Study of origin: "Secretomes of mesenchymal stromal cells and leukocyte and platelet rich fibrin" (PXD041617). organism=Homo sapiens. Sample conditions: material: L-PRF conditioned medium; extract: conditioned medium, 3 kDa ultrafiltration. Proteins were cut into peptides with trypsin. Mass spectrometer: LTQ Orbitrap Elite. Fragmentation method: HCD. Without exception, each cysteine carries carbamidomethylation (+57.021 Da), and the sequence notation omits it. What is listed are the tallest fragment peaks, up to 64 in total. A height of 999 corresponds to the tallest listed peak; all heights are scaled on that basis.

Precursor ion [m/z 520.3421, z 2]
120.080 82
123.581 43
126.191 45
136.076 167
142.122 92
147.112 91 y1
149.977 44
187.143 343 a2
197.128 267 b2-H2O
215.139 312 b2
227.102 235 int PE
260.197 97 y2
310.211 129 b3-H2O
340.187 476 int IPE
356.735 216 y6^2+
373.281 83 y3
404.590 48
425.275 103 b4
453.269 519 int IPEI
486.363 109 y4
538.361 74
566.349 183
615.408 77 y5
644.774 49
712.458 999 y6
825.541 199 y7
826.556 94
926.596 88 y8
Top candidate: LTIPEIIIK - 99%
Elemental formula: C50H90N10O13
Calculated mass: 1038.6689 Da
Intensity explained: 82%
Source protein: Coagulation factor XIII A chain (F13A1, P00488)
Taxon: Homo sapiens
Peptide ends: one end was not made by the enzyme
Residues whose order the peaks leave open: none